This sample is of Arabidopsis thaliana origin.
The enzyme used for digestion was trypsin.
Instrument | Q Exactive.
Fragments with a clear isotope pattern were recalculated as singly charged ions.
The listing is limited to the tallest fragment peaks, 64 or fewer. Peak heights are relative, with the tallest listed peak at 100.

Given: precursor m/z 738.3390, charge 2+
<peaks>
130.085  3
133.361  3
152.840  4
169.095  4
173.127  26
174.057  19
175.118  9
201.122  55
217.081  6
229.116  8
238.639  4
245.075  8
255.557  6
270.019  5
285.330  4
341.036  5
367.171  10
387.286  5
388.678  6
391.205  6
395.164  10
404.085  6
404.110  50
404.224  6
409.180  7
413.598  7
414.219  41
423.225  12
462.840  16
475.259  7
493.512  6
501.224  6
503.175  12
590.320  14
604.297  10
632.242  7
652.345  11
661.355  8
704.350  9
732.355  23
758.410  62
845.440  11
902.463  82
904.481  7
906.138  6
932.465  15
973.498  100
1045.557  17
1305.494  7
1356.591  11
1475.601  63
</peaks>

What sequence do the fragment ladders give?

Precursor m/z 738.3390 at 2+ works out to 1474.663 Da neutral mass.

y series, read from the C-terminus, beginning at water plus a proton (19.018):
y1 175.118: +156.100 = R
y? 404.224: +229.106 = perhaps Q + T (order unknown)
y? 475.259: +71.035 = A
y? 604.297: +129.038 = E
y? 732.355: +128.058 = Q
y? 845.440: +113.085 = L/I
y? 902.463: +57.023 = G
y? 973.498: +71.035 = A
From the last y ion to the whole peptide (MH+): 502.17 = a stretch that the mass alone does not identify

In the b series, reading runs from the N-terminus and begins at a proton (1.007):
b1 174.057: +173.050 = M with the terminal +42.01
b3 404.110: +230.053 = a gap consistent with D + D
b4 503.175: +99.065 = V

Result: [Acetyl]-M[gap 230.053]VAGLQEA[gap 229.106]R, incomplete where a mass is shown. L stands for leucine or isoleucine, which have the same mass.

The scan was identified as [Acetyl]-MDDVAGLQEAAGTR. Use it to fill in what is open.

Gap 230.053 -> DD (230.054)
Gap 229.106 -> AGT (229.106)
Peptide mass: 1474.672 Da (calculated).

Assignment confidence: strong, 90%
Peak annotations:
  175.118 y_1
  404.224 y_4
  475.259 y_5
  604.297 y_6
  732.355 y_7
  845.440 y_8
  423.225 y_8++
  902.463 y_9
  973.498 y_10
  174.057 b_1
  404.110 b_3
  503.175 b_4
  414.219 y_8-H2O++